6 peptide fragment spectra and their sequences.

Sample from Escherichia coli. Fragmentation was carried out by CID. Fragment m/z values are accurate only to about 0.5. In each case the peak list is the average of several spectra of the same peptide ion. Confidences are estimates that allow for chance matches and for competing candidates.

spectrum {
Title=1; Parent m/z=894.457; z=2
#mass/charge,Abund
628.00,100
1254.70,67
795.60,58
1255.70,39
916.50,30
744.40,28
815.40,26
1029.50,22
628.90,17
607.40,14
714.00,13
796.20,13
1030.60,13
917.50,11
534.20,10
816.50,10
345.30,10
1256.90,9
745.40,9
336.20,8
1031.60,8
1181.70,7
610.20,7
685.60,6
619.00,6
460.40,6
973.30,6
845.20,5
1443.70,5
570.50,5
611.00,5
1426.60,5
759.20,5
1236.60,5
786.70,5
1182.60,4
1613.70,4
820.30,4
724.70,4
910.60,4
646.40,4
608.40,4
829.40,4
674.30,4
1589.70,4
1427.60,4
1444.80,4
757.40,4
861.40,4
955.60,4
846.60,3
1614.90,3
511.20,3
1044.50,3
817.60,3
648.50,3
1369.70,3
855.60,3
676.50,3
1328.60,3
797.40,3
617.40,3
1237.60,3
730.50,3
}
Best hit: VVYGDPQLTAHFDAVR, probability 99%
What each peak is: 345.30 -> y3, 460.40 -> y4, 534.20 -> b5, 607.40 -> y5, 608.40 -> y5 13C, 628.00 -> y11(2+), 685.60 -> y12(2+), 714.00 -> y13(2+), 744.40 -> y6, 745.40 -> y6 13C, 795.60 -> y14(2+), 815.40 -> y7, 816.50 -> y7 13C, 845.20 -> y15(2+), 855.60 -> b8-17, 916.50 -> y8, 917.50 -> y8 13C, 955.60 -> b9-18, 1029.50 -> y9, 1030.60 -> y9 13C, 1044.50 -> b10, 1181.70 -> b11, 1182.60 -> b11 13C, 1236.60 -> y11-18, 1254.70 -> y11, 1255.70 -> y11 13C, 1328.60 -> b12, 1369.70 -> y12, 1443.70 -> b13, 1444.80 -> b13 13C, 1613.70 -> b15

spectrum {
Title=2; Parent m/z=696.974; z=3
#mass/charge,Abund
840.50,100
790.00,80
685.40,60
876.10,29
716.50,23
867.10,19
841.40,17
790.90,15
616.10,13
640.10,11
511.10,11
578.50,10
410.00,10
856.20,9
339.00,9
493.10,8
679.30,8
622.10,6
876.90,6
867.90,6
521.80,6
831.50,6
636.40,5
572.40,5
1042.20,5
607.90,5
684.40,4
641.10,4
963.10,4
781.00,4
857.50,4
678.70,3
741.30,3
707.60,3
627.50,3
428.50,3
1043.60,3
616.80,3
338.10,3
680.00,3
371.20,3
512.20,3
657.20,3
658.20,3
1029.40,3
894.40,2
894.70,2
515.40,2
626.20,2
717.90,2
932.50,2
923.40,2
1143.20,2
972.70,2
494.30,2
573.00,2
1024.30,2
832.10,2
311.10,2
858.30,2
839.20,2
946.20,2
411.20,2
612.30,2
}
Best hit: Q[Gln->pyro-Glu]NLATFC[Carbamidomethyl]QTWDDENVHK, probability 99%
What each peak is: 339.00 -> b3, 410.00 -> b4, 428.50 -> y7(2+), 493.10 -> b5-18, 494.30 -> b5-18 13C, 511.10 -> b5, 512.20 -> b5 13C, 521.80 -> y8(2+), 616.10 -> y15-18(3+) or y15-17(3+), 626.20 -> y5, 640.10 -> b6-18, 716.50 -> y11(2+), 741.30 -> y6, 790.00 -> y12(2+), 840.50 -> y13(2+), 856.20 -> y7, 876.10 -> y14(2+), 932.50 -> y15(2+), 946.20 -> b8

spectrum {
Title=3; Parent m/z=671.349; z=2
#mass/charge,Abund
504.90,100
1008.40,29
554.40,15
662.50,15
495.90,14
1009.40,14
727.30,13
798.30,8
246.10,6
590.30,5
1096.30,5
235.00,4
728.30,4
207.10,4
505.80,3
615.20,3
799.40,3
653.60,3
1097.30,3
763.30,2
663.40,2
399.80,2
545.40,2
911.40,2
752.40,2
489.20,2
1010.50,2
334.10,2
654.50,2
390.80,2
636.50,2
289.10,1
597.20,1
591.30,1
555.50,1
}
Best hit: SFVPLAHTNEAR, probability 99%
What each peak is: 207.10 -> a2, 235.00 -> b2, 246.10 -> y2, 334.10 -> b3, 399.80 -> y7(2+), 489.20 -> y4, 495.90 -> y9-18(2+), 504.90 -> y9(2+), 554.40 -> y10(2+), 590.30 -> y5, 591.30 -> y5 13C, 615.20 -> b6, 662.50 -> prec-18(2+), 727.30 -> y6, 728.30 -> y6 13C, 752.40 -> b7, 798.30 -> y7, 799.40 -> y7 13C, 1008.40 -> y9, 1009.40 -> y9 13C

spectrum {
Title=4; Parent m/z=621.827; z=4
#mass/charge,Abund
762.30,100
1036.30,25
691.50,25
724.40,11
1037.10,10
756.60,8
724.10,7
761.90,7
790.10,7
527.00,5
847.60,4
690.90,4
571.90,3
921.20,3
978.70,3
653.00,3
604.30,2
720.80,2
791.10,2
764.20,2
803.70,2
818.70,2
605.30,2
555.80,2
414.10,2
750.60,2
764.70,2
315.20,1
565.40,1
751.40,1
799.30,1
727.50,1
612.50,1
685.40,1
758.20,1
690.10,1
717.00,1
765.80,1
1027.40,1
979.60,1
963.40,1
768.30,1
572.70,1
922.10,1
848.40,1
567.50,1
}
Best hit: SINVDDFDPEELATKPVKLPEK, probability 90%
What each peak is: 527.00 -> y14(3+), 653.00 -> y17(3+), 691.50 -> y18(3+), 724.40 -> y19(3+), 762.30 -> y20(3+), 790.10 -> y14(2+), 847.60 -> y15(2+), 921.20 -> y16(2+), 978.70 -> y17(2+), 1036.30 -> y18(2+)

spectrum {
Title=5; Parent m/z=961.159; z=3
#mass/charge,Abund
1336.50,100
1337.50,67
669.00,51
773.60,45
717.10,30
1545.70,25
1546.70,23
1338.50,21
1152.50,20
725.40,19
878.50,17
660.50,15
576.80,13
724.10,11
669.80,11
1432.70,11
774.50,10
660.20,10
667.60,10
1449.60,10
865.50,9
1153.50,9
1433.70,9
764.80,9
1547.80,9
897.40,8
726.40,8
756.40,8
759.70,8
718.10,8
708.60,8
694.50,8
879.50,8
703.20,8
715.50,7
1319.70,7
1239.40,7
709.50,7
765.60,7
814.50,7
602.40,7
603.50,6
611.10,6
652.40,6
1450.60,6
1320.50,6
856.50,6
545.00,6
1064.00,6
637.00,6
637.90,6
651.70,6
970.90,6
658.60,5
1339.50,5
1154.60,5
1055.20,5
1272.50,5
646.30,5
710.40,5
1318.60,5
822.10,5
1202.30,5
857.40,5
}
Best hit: VQQM[Oxidation]IHPGVEALLLPSPISVEM[Oxidation]SAM[Oxidation]R, probability 90%
What each peak is: 576.80 -> y10(2+), 660.50 -> b12(2+), 669.00 -> y12(2+), 717.10 -> b13(2+), 725.40 -> y13(2+), 756.40 -> y6 or y21(3+), 764.80 -> b14-17(2+) or b14-18(2+), 773.60 -> b14(2+), 822.10 -> b15(2+), 856.50 -> b16-18(2+), 865.50 -> b16(2+), 1152.50 -> y10, 1153.50 -> y10 13C, 1239.40 -> y11, 1336.50 -> y12, 1337.50 -> y12 13C, 1432.70 -> b13, 1433.70 -> b13 13C, 1449.60 -> y13, 1450.60 -> y13 13C, 1545.70 -> b14 or y14-17

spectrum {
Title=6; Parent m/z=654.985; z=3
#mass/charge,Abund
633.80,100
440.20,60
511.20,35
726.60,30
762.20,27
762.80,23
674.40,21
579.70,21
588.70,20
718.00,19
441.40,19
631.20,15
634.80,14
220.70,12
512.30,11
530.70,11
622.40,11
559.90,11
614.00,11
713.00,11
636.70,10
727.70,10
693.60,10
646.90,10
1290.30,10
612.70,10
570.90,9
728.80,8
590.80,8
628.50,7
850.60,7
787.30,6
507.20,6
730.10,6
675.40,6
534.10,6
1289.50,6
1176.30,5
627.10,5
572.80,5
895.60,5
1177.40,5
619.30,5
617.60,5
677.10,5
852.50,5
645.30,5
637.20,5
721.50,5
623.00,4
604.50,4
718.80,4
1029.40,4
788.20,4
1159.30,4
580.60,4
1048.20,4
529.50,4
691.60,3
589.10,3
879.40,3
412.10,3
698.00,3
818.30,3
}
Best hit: VALQGNM[Oxidation]DPSM[Oxidation]LYAPPAR, probability 90%
What each peak is: 220.70 -> y4(2+), 412.10 -> b4, 440.20 -> y4, 441.40 -> y4 13C, 511.20 -> y5 or y9(2+), 559.90 -> y10(2+), 579.70 -> b11-18(2+), 588.70 -> b11(2+), 617.60 -> y11(2+), 636.70 -> b12-18(2+) or b12-17(2+), 645.30 -> b12(2+), 674.40 -> y6, 675.40 -> y6 13C, 718.00 -> b13-18(2+), 726.60 -> b13(2+), 762.20 -> b14(2+), 787.30 -> y7, 788.20 -> y7 13C, 1029.40 -> b10, 1176.30 -> b11, 1177.40 -> b11 13C, 1289.50 -> b12